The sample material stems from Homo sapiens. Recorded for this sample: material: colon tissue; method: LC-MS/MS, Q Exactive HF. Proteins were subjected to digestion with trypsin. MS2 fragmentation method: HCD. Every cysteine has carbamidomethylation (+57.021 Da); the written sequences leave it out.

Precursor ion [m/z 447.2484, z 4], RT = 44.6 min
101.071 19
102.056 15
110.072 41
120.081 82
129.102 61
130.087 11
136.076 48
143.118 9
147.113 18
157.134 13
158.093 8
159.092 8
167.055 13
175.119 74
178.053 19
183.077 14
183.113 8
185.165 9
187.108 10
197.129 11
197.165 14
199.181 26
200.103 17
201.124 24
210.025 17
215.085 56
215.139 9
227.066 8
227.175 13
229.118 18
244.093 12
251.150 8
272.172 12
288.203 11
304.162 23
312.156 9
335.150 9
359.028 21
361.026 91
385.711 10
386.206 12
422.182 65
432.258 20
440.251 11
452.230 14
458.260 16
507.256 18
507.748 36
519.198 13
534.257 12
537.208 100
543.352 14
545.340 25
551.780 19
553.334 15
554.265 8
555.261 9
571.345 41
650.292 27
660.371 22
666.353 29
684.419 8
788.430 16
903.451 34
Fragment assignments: 175.12 y1 +R; 304.16 y2 +E; 432.26 y3 +K; 545.34 y4 +L; 660.37 y5 +D; 788.43 y6 +Q; 903.45 y7 +D; 452.23 y7²⁺; 551.78 y9²⁺ +AQ; 458.26 b4; 571.35 b5 +I; 684.42 b6 +L; 158.09 y1-NH3; 385.71 y6-H2O²⁺; 386.21 y6-NH3²⁺; 507.26 y8-H2O²⁺; 507.75 y8-NH3²⁺; 440.25 b4-H2O; 553.33 b5-H2O; 543.35 a5; 101.07 Imm-Q; 102.06 Imm-E
Peptide call: KLESILAQDQDLKER
Confidence: 0.99
Competing matches: -
Modified residues: none | Molecular formula: C76H132N22O27 | Monoisotopic mass: 1784.9632 Da | Share of listed intensity explained: 32% | Backbone bonds with an ion: 10 of 14 | Source protein: Probable ATP-dependent RNA helicase DDX10 (DDX10, Q13206) | Location: 453-467 | Stretches of unproven order: K1-S4, A7-Q8